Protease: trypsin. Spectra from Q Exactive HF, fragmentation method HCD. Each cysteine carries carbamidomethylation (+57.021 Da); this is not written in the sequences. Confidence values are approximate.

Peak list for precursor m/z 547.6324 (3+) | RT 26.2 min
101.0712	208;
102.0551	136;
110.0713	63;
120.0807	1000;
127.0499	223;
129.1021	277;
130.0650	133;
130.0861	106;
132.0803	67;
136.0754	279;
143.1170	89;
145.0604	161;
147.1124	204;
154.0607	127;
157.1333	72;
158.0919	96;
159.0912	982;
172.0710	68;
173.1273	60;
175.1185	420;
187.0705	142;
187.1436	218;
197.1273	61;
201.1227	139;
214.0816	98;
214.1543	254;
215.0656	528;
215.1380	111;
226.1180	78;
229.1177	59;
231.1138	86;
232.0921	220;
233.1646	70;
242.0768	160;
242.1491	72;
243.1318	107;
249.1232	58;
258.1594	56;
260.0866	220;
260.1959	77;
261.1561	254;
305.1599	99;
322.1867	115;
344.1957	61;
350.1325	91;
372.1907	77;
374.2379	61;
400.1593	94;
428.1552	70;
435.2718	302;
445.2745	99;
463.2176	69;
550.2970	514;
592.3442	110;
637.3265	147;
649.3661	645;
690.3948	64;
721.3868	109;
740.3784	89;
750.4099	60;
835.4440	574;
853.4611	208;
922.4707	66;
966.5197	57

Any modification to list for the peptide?
No modifications to list.

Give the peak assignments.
{"y1": 147.1124, "y2": 260.1959, "y3^2": 187.1436, "y6": 690.3948, "y8": 966.5197, "b2": 201.1227, "b4": 463.2176, "y1-H2O": 129.1021, "y1-NH3": 130.0861, "a2": 173.1273, "Imm-E": 102.0551, "Imm-F": 120.0807}

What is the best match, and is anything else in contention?
#1 ISDFLVFETESIIK (prob. 90%)

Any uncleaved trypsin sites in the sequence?
The peptide contains none.

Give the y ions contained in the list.
y1, y2, y3, y6 and y8.